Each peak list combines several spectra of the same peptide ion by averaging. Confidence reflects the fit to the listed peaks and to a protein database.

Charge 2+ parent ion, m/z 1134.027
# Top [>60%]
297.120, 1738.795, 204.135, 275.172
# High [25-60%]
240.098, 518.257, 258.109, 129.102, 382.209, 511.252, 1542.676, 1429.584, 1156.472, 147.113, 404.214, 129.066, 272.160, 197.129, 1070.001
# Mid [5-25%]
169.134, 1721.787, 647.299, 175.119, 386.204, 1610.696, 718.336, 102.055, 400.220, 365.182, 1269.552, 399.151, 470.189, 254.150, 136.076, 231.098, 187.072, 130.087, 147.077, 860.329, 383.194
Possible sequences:
1. EQGLTPVLC(+57.02)IGETEAENEAGK with a sodium ion in place of a proton (+21.982 Da) (unlocalised) | 0.99
Annotation:
y1 147.113
y2 204.135
y3 275.172
y4 404.214
y5 518.257
y6 647.299
y7 718.336
y11 1156.472
y12 1269.552
y13 1429.584
y14 1542.676
y16 1738.795
b2 258.109
y1-H2O 129.102
y1-NH3 130.087
y4-H2O 386.204
b2-H2O 240.098
b3-H2O 297.120
b5-H2O 511.252
a1 102.055
int. AG 129.066
int. PV-CO 169.134
int. PV 197.129
int. TE 231.098
int. GLT-H2O 254.150
int. GLT 272.160
int. QGLT 400.220

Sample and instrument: The biological source of the sample is Escherichia coli. Fragmentation was carried out by HCD.